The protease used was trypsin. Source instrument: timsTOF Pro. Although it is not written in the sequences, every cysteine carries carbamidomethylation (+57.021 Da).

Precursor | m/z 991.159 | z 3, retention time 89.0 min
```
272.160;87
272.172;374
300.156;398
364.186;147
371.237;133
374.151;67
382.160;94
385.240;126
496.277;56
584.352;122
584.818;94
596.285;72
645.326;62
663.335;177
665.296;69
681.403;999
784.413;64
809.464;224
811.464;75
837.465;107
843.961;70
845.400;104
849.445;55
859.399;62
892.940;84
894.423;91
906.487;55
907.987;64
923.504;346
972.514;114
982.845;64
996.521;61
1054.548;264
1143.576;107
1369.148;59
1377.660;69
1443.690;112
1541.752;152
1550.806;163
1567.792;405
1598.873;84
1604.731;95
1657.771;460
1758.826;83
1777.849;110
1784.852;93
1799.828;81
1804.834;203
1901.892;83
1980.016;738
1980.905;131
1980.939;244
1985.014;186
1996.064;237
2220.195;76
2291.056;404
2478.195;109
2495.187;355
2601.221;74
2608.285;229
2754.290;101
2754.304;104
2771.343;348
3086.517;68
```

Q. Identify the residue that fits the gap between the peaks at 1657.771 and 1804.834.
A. The separation is 147.063, consistent with phenylalanine (F) at residue mass 147.068.

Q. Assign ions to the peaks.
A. 681.40 = y(6); 1657.77 = b(15); 2291.06 = b(20); 300.16 = int. LGE; 272.17 = y(2); 2495.19 = y(22); 2771.34 = y(24); 923.50 = y(8); 1054.55 = y(9); 2608.29 = y(23); 809.46 = y(7); 1804.83 = b(16); 663.34 = b(6); 364.19 = b(3); 371.24 = y(3); 584.35 = y(5); 1443.69 = b(13); 2478.20 = y(22)-NH3; 2754.30 = y(24)-NH3; 2601.22 = b(23); 1377.66 = y(24)-NH3++; 374.15 = int. MNQ; 645.33 = b(6)-H2O; 906.49 = y(8)-NH3

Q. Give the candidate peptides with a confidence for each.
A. TVYLGELNSDHDVVDFIMNQPNVVPR (firm)

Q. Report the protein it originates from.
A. UDP-glucose ceramide glucosyltransferase-like 1 (LOC113120025, A0A6P6RIV6, Carassius auratus), residues 666 to 691 (not unique: other genes encoding it, 42).

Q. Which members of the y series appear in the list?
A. y2, y3, y5, y6, y7, y8, y9, y22, y23 and y24.

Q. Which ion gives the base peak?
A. m/z 681.403 is labelled y(6), which refers to the last 6 residues (PNVVPR), charge 1+.

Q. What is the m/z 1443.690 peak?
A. The ion b(13) accounts for m/z 1443.690: the first 13 residues (TVYLGELNSDHDV), charge 1+.